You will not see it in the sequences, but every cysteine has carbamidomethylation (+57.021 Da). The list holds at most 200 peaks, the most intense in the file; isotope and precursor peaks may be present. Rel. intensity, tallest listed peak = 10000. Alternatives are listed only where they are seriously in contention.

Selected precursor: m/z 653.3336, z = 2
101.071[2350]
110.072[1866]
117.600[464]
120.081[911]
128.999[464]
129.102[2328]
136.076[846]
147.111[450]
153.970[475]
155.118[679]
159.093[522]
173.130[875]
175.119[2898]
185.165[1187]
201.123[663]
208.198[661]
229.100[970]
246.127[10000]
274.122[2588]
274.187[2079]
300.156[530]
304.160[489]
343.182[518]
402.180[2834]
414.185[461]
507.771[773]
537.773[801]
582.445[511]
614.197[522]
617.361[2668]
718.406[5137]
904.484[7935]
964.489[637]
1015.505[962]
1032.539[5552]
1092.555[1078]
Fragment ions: 246.127 a2 | 904.484 y7 | 1032.539 y8 | 718.406 y6 | 175.119 y1 | 402.180 b3 | 617.361 y5 | 274.122 b2 | 101.071 Q immonium | 1015.505 y8-NH3 | 507.771 y8-H2O++ | 201.123 int. TV | 159.093 W immonium | 304.160 y2
Best hit: CLQWTTVIER
Assignment confidence: firm
Next best: n/a
Modifications: only the fixed ones | Molecular formula: C57H92N16O17S | Theoretical neutral mass: 1304.6547 Da | Cleavages seen: 6 of 9 | Observed mass: 1304.653 Da

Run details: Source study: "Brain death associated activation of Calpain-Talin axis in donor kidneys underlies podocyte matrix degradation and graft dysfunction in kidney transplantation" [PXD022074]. The sample was obtained from Homo sapiens. Experimental condition: run type: fraction series; material: kidney cortex biopsy, pooled; fraction: gel slice 12. Proteolytic enzyme: trypsin. Measured on Q Exactive HF.